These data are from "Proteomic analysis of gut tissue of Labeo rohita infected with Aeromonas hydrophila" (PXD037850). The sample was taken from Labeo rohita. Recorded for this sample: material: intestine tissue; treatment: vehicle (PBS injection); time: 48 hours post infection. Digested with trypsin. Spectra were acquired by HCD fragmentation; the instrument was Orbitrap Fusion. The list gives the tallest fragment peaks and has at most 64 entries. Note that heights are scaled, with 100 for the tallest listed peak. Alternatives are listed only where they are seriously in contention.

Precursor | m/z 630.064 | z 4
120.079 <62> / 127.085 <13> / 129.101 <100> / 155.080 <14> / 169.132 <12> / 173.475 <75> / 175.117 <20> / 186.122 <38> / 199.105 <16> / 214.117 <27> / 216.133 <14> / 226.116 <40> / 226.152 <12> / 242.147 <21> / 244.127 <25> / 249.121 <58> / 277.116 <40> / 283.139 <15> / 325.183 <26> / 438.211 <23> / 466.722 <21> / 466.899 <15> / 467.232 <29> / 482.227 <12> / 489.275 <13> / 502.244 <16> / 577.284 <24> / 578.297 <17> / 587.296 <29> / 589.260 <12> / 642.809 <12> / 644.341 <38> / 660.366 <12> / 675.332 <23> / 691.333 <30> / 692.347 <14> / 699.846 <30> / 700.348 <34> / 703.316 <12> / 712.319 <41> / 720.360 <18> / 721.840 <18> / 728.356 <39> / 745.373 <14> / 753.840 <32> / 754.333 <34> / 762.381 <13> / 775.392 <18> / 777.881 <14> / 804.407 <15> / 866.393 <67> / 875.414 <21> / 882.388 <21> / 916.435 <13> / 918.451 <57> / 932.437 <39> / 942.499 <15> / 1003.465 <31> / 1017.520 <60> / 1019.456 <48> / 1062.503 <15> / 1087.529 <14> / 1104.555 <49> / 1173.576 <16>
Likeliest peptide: GDAGPKGEPGPVGPQGLAGP(ox)SGEEGKR
Probability correct: 0.70
Next best: anything else, probability 0.30
Measured neutral mass: 2516.227 Da
Fragment assignments: [(175.117, "y1"), (489.275, "y4"), (675.332, "y6"), (875.414, "y8"), (438.211, "y8++"), (932.437, "y9"), (466.722, "y9++"), (1003.465, "y10"), (502.244, "y10++"), (1173.576, "y12"), (587.296, "y12++"), (699.846, "y14++"), (466.899, "y14+++"), (728.356, "y15++"), (777.881, "y16++"), (712.319, "b8"), (866.393, "b10"), (482.227, "b11++"), (1062.503, "b12"), (642.809, "y13-NH3++"), (691.333, "y14-NH3++"), (283.139, "b7-H2O++"), (226.116, "internal-AGP"), (242.147, "internal-GLA"), (700.348, "y14++ isotope")]